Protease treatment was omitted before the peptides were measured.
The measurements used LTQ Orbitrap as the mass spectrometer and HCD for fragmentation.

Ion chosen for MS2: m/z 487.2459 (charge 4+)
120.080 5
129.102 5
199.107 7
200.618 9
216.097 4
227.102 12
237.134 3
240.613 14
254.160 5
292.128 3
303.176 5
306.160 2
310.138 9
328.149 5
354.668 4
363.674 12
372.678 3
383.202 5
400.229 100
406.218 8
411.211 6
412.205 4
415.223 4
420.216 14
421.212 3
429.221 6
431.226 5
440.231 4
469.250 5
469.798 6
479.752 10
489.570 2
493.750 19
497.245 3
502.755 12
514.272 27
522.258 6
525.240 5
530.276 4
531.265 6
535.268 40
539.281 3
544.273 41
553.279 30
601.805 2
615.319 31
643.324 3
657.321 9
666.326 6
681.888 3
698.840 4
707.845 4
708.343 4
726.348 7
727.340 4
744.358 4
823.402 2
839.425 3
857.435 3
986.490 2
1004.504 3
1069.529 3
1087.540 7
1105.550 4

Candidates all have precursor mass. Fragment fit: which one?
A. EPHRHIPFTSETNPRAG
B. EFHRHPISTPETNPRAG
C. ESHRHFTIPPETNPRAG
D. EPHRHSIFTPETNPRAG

The answer is D.

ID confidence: very high
Explained peaks:
ion	m/z
y3 +RAG	303.176
y4 +P	400.229
y4^2	200.618
y5 +N	514.272
y6 +T	615.319
y8^2 +PE	421.212
b2 +EP	227.102
b5 +HRH	657.321
b6 +S	744.358
b6^2	372.678
b7 +I	857.435
b7^2	429.221
b8 +F	1004.504
b8^2	502.755
b9 +T	1105.550
b9^2	553.279
b10^2 +P	601.805
b11^2 +E	666.326
y4-NH3	383.202
y5-NH3	497.245
y8-H2O	823.402
y8-H2O^2	412.205
b6-H2O	726.348
b6-H2O^2	363.674
b7-H2O	839.425
b7-H2O^2	420.216
b8-H2O	986.490
b8-H2O^2	493.750
b9-H2O	1087.540
b9-H2O^2	544.273
b12-H2O^2	707.845
b12-NH3^2	708.343
a2	199.107
int(TN)	216.097
int(PR)	254.160
int(TPE-H2O)	310.138
int(TPE)	328.149
int(HRH)	431.226
int(TNPR)	469.250
immonium F	120.080